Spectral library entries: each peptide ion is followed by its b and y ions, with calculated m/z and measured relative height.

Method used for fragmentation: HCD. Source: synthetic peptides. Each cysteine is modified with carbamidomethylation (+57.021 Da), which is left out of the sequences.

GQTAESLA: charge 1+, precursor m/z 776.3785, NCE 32
186.087 (100%)(b2) 203.139 (24%)(y2) 287.135 (87%)(b3) 290.171 (12%)(y3) 358.172 (38%)(b4) 419.214 (9%)(y4) 487.215 (29%)(b5) 490.251 (6%)(y5)
574.247 (21%)(b6) 687.331 (11%)(b7)

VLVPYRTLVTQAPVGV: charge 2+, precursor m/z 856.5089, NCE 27
175.108 (2%)(y2) 213.160 (38%)(b2) 274.176 (4%)(y3) 312.228 (12%)(b3) 371.229 (100%)(y4) 442.266 (22%)(y5) 570.325 (3%)(y6) 635.880 (4%)(b11 2+)
671.398 (18%)(b12 2+) 700.898 (13%)(y13 2+) 719.924 (4%)(b13 2+) 728.445 (1%)(b6) 750.433 (2%)(y14 2+) 770.441 (1%)(y8) 829.493 (2%)(b7) 942.577 (5%)(b8)
1041.646 (19%)(b9) 1142.693 (6%)(b10) 1270.752 (14%)(b11) 1341.789 (62%)(b12) 1400.790 (16%)(y13) 1499.858 (2%)(y14)

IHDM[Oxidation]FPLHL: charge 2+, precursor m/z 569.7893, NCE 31
132.102 (8%)(y1) 251.150 (96%)(b2) 269.161 (100%)(y2) 366.177 (19%)(b3) 379.171 (5%)(b6 2+) 382.245 (6%)(y3) 479.298 (35%)(y4) 504.242 (19%)(b8 2+)
513.247 (90%)(y8 2+) 626.366 (13%)(y5) 660.281 (28%)(b5) 757.334 (53%)(b6) 773.401 (14%)(y6) 870.418 (46%)(b7) 888.428 (46%)(y7)

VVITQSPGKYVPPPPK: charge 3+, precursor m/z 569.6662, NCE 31
147.113 (7%)(y1) 171.113 (3%)(y3 2+) 199.144 (42%)(b2) 244.166 (8%)(y2) 268.166 (6%)(y5 2+) 312.228 (2%)(b3) 341.218 (28%)(y3) 438.271 (20%)(y4)
463.279 (2%)(y8 2+) 491.790 (2%)(y9 2+) 535.324 (62%)(y5) 540.316 (12%)(y10 2+) 583.832 (13%)(y11 2+) 634.392 (3%)(y6) 647.861 (10%)(y12 2+) 698.385 (41%)(y13 2+)
754.927 (100%)(y14 2+) 797.456 (4%)(y7) 804.461 (13%)(y15 2+) 910.536 (1%)(b9) 1073.599 (6%)(b10) 1079.625 (18%)(y10) 1166.657 (9%)(y11) 1294.715 (2%)(y12)
1395.763 (2%)(y13)

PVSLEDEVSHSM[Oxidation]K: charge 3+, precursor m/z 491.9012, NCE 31
147.113 (80%)(y1) 197.128 (66%)(b2) 284.160 (23%)(b3) 294.148 (12%)(y2) 303.139 (11%)(y5 2+) 352.673 (20%)(y6 2+) 381.180 (25%)(y3) 474.708 (16%)(y8 2+)
518.239 (20%)(y4) 526.287 (11%)(b5) 539.229 (23%)(y9 2+) 595.772 (31%)(y10 2+) 605.271 (75%)(y5) 639.288 (100%)(y11 2+) 641.314 (40%)(b6) 688.822 (33%)(y12 2+)
704.340 (22%)(y6) 770.357 (24%)(b7) 833.382 (22%)(y7) 948.409 (44%)(y8) 1077.452 (43%)(y9)

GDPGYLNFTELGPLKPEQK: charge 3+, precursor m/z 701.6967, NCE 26
173.056 (17%)(b2) 275.171 (17%)(y2) 327.130 (8%)(b4) 420.253 (17%)(y7 2+) 448.764 (17%)(y8 2+) 490.193 (33%)(b5) 501.267 (17%)(y4) 505.306 (8%)(y9 2+)
603.277 (8%)(b6) 620.351 (8%)(y11 2+) 693.885 (17%)(y12 2+) 750.906 (58%)(y13 2+) 807.448 (100%)(y14 2+) 839.499 (17%)(y7) 888.980 (50%)(y15 2+) 896.520 (17%)(y8)
917.491 (58%)(y16 2+) 966.017 (67%)(y17 2+)

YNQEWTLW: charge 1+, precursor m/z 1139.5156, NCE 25
278.114 (14%)(b2) 318.181 (18%)(y2) 406.172 (32%)(b3) 535.215 (87%)(b4) 605.308 (31%)(y4) 721.294 (71%)(b5) 822.342 (95%)(b6) 935.426 (100%)(b7)

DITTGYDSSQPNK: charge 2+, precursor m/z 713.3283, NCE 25
147.113 (4%)(y1) 229.118 (49%)(b2) 261.156 (4%)(y2) 330.166 (26%)(b3) 358.208 (78%)(y3) 431.214 (4%)(b4) 469.714 (1%)(y8 2+) 486.267 (4%)(y4)
488.235 (6%)(b5) 498.225 (3%)(y9 2+) 548.749 (15%)(y10 2+) 573.299 (8%)(y5) 599.273 (56%)(y11 2+) 651.298 (7%)(b6) 660.331 (17%)(y6) 766.325 (2%)(b7)
775.358 (44%)(y7) 853.357 (3%)(b8) 938.421 (36%)(y8) 940.389 (1%)(b9) 995.443 (100%)(y9) 1068.448 (7%)(b10) 1096.491 (67%)(y10) 1197.538 (62%)(y11)

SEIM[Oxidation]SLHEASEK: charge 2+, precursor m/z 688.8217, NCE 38
147.113 (28%)(y1) 217.082 (100%)(b2) 276.155 (7%)(y2) 330.166 (21%)(b3) 350.667 (5%)(y6 2+) 363.187 (21%)(y3) 434.225 (28%)(y4) 450.725 (5%)(y8 2+)
477.201 (4%)(b4) 524.242 (13%)(y9 2+) 563.267 (31%)(y5) 580.784 (5%)(y10 2+) 700.326 (47%)(y6) 813.410 (14%)(y7) 900.442 (38%)(y8) 943.419 (4%)(b8)
1014.456 (3%)(b9) 1047.478 (14%)(y9) 1160.562 (3%)(y10)

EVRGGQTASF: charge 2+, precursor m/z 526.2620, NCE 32
166.086 (83%)(y1) 229.118 (1%)(b2) 253.118 (100%)(y2) 314.164 (2%)(b6 2+) 324.155 (3%)(y3) 364.688 (10%)(b7 2+) 385.219 (5%)(b3) 400.206 (4%)(b8 2+)
412.206 (2%)(y8 2+) 443.723 (6%)(b9 2+) 499.262 (4%)(b5) 627.321 (29%)(b6) 728.369 (38%)(b7) 799.406 (78%)(b8) 823.406 (4%)(y8) 886.438 (33%)(b9)